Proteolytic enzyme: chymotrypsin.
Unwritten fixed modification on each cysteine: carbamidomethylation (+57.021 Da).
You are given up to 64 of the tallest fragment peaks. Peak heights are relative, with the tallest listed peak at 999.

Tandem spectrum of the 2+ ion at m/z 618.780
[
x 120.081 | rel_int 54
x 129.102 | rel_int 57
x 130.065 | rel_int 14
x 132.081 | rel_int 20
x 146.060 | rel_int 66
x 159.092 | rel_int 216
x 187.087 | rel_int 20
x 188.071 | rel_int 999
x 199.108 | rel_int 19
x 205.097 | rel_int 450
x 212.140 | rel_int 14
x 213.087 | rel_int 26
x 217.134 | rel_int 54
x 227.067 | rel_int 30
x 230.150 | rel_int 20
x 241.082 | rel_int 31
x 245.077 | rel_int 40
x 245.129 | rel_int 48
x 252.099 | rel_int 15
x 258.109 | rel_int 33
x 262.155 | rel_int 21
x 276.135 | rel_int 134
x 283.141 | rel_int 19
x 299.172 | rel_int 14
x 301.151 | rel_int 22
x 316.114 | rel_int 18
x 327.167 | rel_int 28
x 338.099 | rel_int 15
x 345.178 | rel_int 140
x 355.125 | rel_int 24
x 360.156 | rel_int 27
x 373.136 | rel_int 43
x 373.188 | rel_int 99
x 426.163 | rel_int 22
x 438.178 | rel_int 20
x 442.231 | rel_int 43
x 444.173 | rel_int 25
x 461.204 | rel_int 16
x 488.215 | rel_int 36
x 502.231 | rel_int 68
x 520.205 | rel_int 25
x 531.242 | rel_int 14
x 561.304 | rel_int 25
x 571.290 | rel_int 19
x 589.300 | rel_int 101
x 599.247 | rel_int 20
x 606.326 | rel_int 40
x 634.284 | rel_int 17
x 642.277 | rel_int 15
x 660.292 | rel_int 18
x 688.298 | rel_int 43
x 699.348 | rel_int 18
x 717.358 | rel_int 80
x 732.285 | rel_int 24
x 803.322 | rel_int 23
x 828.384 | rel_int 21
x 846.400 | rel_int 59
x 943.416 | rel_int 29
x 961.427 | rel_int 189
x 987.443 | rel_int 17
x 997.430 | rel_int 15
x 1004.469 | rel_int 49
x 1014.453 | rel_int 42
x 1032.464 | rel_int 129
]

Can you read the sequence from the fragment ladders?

The precursor has m/z 618.780 and charge 2+, which gives a neutral mass of 1235.545 Da.

y series, C-terminal end first, starting from the mass of water plus a proton (19.018):
y1 205.097: +186.079 = W
y2 276.135: +71.038 = A
y4 520.205: +244.070 = a gap that could be D + E, or M(+15.99) + P
Between the last y ion and the whole peptide (MH+): 716.35 = a gap, not read here

The b-ion series, read from the N-terminus, with a start of 1.007 (one proton):
b2 230.150: +229.143 = a gap that could be K + T
b3 345.178: +115.028 = D
b4 442.231: +97.053 = P
b5 589.300: +147.069 = F
b6 717.358: +128.058 = Q
b7 846.400: +129.042 = E
b8 961.427: +115.027 = D
b9 1032.464: +71.037 = A
Last b ion to MH+ minus water: 186.08 = W

The steps fix [gap 229.143]DPFQEDAW, where a mass stands for residues that they leave open.

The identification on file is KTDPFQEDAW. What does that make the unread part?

KT weighs 229.143, for the gap of 229.143.
Total: 1235.546 Da calculated, 1235.545 Da from the precursor.

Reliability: firm
Explained peaks: 120.081 is imm. F, 159.092 is imm. W, 187.087 is y1-18, 205.097 is y1, 212.140 is b2-18, 213.087 is internal DP, 217.134 is internal PF-28, 227.067 is internal ED-18, 230.150 is b2, 245.077 is internal ED, 245.129 is internal PF, 258.109 is internal QE, 276.135 is y2, 316.114 is internal EDA, 327.167 is b3-18, 345.178 is b3, 355.125 is internal QED-18, 360.156 is internal DPF, 373.136 is internal QED, 373.188 is internal PFQ, 442.231 is b4, 444.173 is internal QEDA, 461.204 is internal TDPF, 488.215 is internal DPFQ, 502.231 is internal PFQE, 520.205 is y4, 561.304 is a5, 571.290 is b5-18, 589.300 is b5, 688.298 is internal PFQEDA, 699.348 is b6-18, 717.358 is b6, 828.384 is b7-18, 846.400 is b7, 943.416 is b8-18, 961.427 is b8, 1004.469 is a9, 1014.453 is b9-18, 1032.464 is b9